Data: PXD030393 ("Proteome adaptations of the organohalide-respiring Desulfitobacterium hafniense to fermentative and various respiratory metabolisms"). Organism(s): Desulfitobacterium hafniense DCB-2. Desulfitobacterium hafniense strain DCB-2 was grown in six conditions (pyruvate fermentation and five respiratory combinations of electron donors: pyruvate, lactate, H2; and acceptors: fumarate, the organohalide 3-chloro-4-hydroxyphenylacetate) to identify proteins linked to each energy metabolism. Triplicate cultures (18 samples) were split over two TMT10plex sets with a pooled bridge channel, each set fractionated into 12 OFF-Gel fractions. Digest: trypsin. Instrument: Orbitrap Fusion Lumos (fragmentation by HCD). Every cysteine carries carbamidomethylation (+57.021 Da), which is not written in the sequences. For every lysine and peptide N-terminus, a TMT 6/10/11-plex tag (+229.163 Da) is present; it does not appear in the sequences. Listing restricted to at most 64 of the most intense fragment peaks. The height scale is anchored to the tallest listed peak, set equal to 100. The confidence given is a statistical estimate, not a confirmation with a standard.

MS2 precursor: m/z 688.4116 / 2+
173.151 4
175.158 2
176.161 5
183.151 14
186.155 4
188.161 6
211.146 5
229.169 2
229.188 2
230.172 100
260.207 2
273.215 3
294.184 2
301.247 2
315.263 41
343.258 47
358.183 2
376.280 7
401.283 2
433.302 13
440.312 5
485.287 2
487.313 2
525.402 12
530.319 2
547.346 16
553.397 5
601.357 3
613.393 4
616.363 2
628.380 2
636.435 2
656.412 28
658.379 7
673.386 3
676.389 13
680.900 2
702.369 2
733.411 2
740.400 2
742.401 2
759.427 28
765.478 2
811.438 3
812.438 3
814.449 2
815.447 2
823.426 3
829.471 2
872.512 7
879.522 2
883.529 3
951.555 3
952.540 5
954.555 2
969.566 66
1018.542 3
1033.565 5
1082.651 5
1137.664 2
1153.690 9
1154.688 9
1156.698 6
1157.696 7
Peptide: LPIM[Oxidation]ENGK (prob. 99%)
Elemental formula: C55[13C]8H108N12[15N]2O17S | Calculated monoisotopic mass: 1374.7947 Da | Share of listed intensity explained: 74% | Cleavages seen: 7 of 7 | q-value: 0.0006 | From protein: Putative signal transduction protein with CBS domains (Dhaf_1032, B8FZL8) | Protein positions: 125-132 | Species: Desulfitobacterium hafniense | Observed mass: 1374.809 Da | Order not fixed by the main ion series: none
Peak labels: intact tag = 230.172 | a1 = 315.263 | b1 = 343.258 | internal PIM[Oxidation] = 358.183 | y1 = 376.280 | y2 = 433.302 | b2 = 440.312 | a3 = 525.402 | y3-NH3 = 530.319 | y3 = 547.346 | b3 = 553.397 | b4-CH4SO = 636.435 | precursor-CH4SO++ = 656.412 | y4-H2O = 658.379 | y4 = 676.389 | y5-CH4SO = 759.427 | b5-CH4SO = 765.478 | y5 = 823.426 | b5 = 829.471 | y6-CH4SO = 872.512 | b6-CH4SO = 879.522 | y7-CH4SO = 969.566 | y7 = 1033.565